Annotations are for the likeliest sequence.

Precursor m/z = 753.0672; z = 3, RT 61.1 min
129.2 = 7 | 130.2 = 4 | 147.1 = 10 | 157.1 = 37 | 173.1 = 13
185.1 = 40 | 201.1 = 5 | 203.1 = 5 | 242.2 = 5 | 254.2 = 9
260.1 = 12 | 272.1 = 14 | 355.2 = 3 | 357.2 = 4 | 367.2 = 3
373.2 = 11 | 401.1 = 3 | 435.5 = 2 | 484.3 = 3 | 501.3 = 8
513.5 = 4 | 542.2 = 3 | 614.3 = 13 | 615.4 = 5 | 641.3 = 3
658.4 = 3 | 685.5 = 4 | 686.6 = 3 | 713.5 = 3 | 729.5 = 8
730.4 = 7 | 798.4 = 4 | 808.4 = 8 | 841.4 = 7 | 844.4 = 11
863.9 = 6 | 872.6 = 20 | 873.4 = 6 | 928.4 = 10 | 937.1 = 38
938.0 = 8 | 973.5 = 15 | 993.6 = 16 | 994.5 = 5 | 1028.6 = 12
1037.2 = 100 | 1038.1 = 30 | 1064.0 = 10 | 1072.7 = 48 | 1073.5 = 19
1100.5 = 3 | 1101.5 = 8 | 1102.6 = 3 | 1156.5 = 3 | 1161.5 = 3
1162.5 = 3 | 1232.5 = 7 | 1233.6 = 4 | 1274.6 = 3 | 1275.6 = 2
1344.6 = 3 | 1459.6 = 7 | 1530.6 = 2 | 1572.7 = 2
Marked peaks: 147.1 (y1), 260.1 (y2), 373.2 (y3), 501.3 (y4), 614.3 (y5), 729.5 (y6), 844.4 (y7), 973.5 (y8), 1101.5 (y9), 1232.5 (y10), 1459.6 (y12), 808.4 (y13 2+), 872.6 (y14 2+), 937.1 (y15 2+), 993.6 (y16 2+), 1037.2 (y17 2+), 1072.7 (y18 2+), 185.1 (b2), 272.1 (b3), 798.4 (b7), 513.5 (b9 2+), 1156.5 (b10), 355.2 (y3-H2O), 484.3 (y4-NH3), 254.2 (b3-H2O), 367.2 (b4-H2O), 157.1 (a2), 357.2 (a4), 928.4 (y15-NH3 2+ or y15-H2O 2+), 1064.0 (y18-NH3 2+ or y18-H2O 2+), 615.4 (y5 iso1), 1102.6 (y9 iso1), 1233.6 (y10 iso1)
Suggested sequence: IASLEQRVQMQEDDIQLLK
How sure: secure, 99%
Molecular formula: C96H165N27O33S | Intensity explained: 73% | Bond coverage: 17 of 18 | Source protein: Echinoderm microtubule-associated protein-like 1 (Eml1, Q05BC3) | Location: 38-56 | Organism: Mus musculus | Order not fixed by the main ion series: V8-Q9

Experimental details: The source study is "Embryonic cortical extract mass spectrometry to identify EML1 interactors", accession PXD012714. Taxonomy: Mus musculus. Recorded for this sample: strain: Swiss; material: embryonic cerebral cortex lysate; time: embryonic day 13.5; extract: Strep-Tactin pull-down, on-bead tryptic digest. Cleavage enzyme: trypsin. MS instrument: Orbitrap Fusion | fragmentation: HCD. Fragments were measured at unit resolution, so match them within 0.5 m/z.